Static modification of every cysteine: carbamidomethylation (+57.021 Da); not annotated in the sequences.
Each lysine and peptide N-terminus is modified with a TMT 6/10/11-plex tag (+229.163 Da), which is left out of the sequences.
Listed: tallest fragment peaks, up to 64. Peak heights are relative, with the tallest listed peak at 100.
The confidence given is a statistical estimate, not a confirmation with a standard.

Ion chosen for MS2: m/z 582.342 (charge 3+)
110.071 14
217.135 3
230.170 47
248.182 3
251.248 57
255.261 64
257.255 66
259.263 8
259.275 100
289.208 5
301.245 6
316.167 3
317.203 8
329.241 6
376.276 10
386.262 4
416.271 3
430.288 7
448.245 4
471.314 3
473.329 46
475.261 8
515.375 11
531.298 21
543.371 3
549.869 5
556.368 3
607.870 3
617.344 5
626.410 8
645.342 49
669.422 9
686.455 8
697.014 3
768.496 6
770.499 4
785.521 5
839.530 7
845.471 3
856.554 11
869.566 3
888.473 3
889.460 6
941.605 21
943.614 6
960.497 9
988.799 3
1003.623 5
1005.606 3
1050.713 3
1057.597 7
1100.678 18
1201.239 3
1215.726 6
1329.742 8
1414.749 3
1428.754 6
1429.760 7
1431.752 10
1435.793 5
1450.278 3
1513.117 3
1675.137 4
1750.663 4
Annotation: 376.276 -> y1, 473.329 -> y2, 686.455 -> y4, 785.521 -> y5, 856.554 -> y6, 1003.623 -> y7, 1100.678 -> y8, 607.870 -> y9 2+, 1329.742 -> y10, 317.203 -> b1, 416.271 -> b2, 531.298 -> b3, 645.342 -> b4, 889.460 -> b6, 960.497 -> b7, 669.422 -> y4-NH3, 768.496 -> y5-NH3, 839.530 -> y6-NH3, 289.208 -> a1, 617.344 -> a4, 316.167 -> int(PFA), 230.170 -> tag ion
Match: SVDNPFAVGRPK (very high)
Elemental formula: C73[13C]8H131N19[15N]2O21 | Species: Mytilus galloprovincialis | Precursor neutral mass: 1744.004 Da | Residues the ladder does not order: G9-R10

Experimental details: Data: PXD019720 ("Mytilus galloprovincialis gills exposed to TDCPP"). The biological source of the sample is Mytilus galloprovincialis. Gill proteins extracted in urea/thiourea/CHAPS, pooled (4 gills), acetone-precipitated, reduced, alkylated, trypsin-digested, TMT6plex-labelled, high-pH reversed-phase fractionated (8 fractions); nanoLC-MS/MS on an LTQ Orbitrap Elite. Recorded for this sample: run type: fraction series; material: gills; mixed conditions: control, solvent control (acetone) and TDCPP 10 µg/L at 7 and 28 days; extract: high pH reversed-phase peptide fraction; fraction: fraction 7. Digestion was done with trypsin. Spectra from LTQ Orbitrap Elite.